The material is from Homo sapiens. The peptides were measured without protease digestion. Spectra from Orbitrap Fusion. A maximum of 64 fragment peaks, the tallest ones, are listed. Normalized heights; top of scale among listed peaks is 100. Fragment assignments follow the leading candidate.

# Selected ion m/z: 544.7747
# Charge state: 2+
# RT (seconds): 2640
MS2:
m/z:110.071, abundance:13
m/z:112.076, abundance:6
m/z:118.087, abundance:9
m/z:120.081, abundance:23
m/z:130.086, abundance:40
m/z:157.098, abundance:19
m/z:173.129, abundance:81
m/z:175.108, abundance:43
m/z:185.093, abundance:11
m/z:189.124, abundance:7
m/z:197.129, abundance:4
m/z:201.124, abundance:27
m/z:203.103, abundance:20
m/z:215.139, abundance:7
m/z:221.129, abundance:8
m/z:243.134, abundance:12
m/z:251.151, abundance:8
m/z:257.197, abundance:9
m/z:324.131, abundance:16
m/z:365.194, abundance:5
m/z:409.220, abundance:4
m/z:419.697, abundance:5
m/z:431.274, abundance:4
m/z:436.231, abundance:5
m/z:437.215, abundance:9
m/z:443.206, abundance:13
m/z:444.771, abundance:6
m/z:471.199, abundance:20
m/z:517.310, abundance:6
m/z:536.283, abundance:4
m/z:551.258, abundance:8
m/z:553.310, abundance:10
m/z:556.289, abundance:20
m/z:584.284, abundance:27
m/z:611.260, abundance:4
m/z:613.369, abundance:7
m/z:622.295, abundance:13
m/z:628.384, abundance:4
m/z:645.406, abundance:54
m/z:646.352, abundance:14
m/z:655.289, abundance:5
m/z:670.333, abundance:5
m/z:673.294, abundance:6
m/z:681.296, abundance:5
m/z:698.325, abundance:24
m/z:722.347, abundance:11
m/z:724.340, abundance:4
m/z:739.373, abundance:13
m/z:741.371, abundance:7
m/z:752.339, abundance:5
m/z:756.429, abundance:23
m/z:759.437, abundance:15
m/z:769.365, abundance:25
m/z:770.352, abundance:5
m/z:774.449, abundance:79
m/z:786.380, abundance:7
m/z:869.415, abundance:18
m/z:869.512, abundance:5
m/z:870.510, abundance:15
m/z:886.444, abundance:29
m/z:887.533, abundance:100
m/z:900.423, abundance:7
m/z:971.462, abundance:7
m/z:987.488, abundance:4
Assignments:
- 175.108: a2
- 886.444: y8
- 120.081: imm(F)
- 203.103: b2
- 471.199: int. FGEH
- 869.415: y8-NH3
- 324.131: int. GEH
- 110.071: imm(H)
- 739.373: y7
- 185.093: b2-H2O
- 722.347: y7-NH3
- 553.310: y5
- 437.215: int. GEHL
- 118.087: y1
- 786.380: b7
- 900.423: b8
- 971.462: b9
- 189.124: y2
- 673.294: b6
- 365.194: int. HLN
- 436.231: int. HLNA
- 655.289: b6-H2O
- 536.283: y5-NH3
- 987.488: y9
Matches:
1) TTFGEHLNAV 99%
Monoisotopic mass: 1087.5298 Da | Mass error: +4.6 ppm | Intensity explained: 29% | Backbone bonds with an ion: 8 of 9 | Protein's organism: Homo sapiens